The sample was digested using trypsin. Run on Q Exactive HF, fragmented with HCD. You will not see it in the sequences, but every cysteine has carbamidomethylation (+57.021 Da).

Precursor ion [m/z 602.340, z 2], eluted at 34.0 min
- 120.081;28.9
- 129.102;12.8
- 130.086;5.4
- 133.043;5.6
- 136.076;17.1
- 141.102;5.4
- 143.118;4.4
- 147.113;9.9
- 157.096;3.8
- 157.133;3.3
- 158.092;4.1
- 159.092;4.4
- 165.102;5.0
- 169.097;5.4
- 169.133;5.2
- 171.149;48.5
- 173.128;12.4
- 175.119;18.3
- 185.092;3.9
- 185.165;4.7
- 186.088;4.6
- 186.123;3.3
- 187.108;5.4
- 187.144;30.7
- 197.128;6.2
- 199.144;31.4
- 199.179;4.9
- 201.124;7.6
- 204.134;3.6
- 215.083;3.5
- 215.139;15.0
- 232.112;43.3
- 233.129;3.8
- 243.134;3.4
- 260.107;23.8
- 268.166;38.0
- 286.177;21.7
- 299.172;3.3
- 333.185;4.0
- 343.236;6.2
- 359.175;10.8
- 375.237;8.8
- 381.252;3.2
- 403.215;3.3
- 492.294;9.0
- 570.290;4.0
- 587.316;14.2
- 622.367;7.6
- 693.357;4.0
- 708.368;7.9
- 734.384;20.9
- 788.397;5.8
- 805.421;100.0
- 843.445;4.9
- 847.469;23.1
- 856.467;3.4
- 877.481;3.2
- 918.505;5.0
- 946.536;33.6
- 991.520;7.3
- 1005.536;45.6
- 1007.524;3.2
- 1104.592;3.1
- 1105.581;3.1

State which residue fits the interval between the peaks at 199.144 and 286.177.
The spacing comes out at 87.033. That corresponds to serine (S), residue mass 87.032.

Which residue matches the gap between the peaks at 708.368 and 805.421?
Difference 97.053, in line with proline (P) (residue mass 97.053).

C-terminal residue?
Residue: arginine (R).

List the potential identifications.
VVSIPSEGLFR (confidence 99%)

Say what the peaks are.
805.421 [y7], 171.149 [a2], 1005.536 [y9], 268.166 [b3-H2O], 199.144 [b2], 120.081 [Imm-F], 286.177 [b3], 175.119 [y1], 173.128 [int(SI-CO)], 492.294 [y4], 708.368 [y6], 201.124 [int(SI)], 788.397 [y7-NH3], 187.108 [int(VS)], 169.097 [int(VS-H2O)], 918.505 [y8], 158.092 [y1-NH3], 185.092 [int(PS)], 157.096 [int(PS-CO)], 403.215 [y7++], 381.252 [b4-H2O]
Probably mixed in: CVVIFPDSIR (2+), giving 260.107 [b2], 359.175 [b3], 375.237 [y3], 587.316 [y5], 734.384 [y6], 847.469 [y7], 946.536 [y8]